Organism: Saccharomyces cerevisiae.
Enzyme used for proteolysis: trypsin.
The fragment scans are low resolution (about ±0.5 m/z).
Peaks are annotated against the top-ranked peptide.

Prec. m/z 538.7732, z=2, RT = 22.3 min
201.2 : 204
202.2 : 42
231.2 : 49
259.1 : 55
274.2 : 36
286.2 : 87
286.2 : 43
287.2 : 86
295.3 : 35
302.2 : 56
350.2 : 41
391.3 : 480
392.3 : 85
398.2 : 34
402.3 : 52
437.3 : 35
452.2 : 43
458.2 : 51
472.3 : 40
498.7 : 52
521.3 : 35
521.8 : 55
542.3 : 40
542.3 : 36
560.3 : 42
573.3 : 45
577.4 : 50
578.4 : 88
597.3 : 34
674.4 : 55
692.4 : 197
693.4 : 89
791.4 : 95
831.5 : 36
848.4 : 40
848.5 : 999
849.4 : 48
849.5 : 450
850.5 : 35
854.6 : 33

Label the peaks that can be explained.
391.3: y3 +PFK, 577.4: y4 +W, 692.4: y5 +D, 791.4: y6 +V, 848.5: y7 +G, 286.2: b3 +DIG, 560.3: y4-NH3, 674.4: y5-H2O, 831.5: y7-NH3, 201.2: a2, 392.3: y3 13C, 693.4: y5 13C, 849.4: y7 13C

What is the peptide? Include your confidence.
1. DIGVDWPFK [very high]

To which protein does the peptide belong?
Vacuolar transporter chaperone complex subunit 4 (VTC4, P47075), residues 402 to 410.

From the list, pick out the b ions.
b3.

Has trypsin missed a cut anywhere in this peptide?
The peptide contains none.